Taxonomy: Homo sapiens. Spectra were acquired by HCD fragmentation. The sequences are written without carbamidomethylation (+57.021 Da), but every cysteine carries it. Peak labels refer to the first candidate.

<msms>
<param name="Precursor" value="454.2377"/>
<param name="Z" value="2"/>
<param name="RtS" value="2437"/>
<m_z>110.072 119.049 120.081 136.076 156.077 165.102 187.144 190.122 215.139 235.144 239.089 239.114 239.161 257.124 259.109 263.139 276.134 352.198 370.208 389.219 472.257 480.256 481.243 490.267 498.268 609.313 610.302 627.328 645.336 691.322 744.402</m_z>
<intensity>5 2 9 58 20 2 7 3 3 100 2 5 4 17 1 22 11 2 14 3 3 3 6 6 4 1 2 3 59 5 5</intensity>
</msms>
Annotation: 156.077 (y1 +H) | 257.124 (y2 +T) | 370.208 (y3 +L) | 498.268 (y4 +Q) | 645.336 (y5 +F) | 744.402 (y6 +V) | 263.139 (b2 +YV) | 239.114 (y2-H2O) | 352.198 (y3-H2O) | 480.256 (y4-H2O) | 481.243 (y4-NH3) | 627.328 (y5-H2O) | 235.144 (a2) | 187.144 (internal LT-CO) | 215.139 (internal LT) | 276.134 (internal FQ) | 389.219 (internal FQL) | 490.267 (internal FQLT) | 110.072 (imm H) | 120.081 (imm F) | 136.076 (imm Y)
Proposed peptides:
1) YVFQLTH	99%
Modifications: none | Molecular formula: C44H62N10O11 | Mass error: +1.0 ppm | Matched intensity: 93% | Bond coverage: 6 of 6 | From protein: Connector enhancer of kinase suppressor of ras 1 (CNKSR1, Q969H4) | Position in protein: 468-474 | Protein's organism: Homo sapiens | Order taken from the database: none